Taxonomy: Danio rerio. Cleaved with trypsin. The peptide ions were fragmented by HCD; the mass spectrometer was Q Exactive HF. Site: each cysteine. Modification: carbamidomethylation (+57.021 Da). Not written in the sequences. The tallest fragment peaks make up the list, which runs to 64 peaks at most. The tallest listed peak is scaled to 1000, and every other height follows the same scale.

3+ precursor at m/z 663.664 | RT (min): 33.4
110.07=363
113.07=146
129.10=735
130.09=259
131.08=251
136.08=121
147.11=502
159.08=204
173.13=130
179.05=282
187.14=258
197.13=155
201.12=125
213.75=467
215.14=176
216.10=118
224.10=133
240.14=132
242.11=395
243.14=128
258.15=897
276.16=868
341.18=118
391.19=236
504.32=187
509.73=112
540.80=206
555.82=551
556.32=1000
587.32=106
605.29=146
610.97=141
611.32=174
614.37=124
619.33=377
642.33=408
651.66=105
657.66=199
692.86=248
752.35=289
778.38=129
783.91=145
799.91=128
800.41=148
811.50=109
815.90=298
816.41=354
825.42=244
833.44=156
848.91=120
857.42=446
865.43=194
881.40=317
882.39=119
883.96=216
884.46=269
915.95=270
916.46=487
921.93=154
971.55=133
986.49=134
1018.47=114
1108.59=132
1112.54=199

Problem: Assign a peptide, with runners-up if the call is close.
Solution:
* GTTVVRPM(ox)LHEFVN(deam)DEK (fairly high, 90%)
* GTTVVRP(ox)MLHEFVN(deam)DEK (very low, 5%)
Positional isomers that this scan does not fully resolve.

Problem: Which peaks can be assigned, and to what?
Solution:
- y1, 147.11
- y2, 276.16
- y3, 391.19
- y6, 752.35
- y7, 881.40
- y8++, 509.73
- y13++, 815.90
- y14++, 865.43
- y15++, 915.95
- y15+++, 610.97
- b2, 159.08
- b6, 614.37
- b9, 971.55
- b10, 1108.59
- b11++, 619.33
- b12++, 692.86
- b14++, 799.91
- b15++, 857.42
- b16++, 921.93
- y1-H2O, 129.10
- y1-NH3, 130.09
- y2-H2O, 258.15
- y13-CH4SO++, 783.91
- y14-CH4SO++, 833.44
- y15-CH4SO++, 883.96
- b3-H2O, 242.11
- b4-H2O, 341.18
- b15-NH3++, 848.91
- a2, 131.08
- precursor-CH4SO+++, 642.33
- precursor-H2O+++, 657.66
- internal TV-CO, 173.13
- internal TV, 201.12
- imm. H, 110.07
- b14++ isotope, 800.41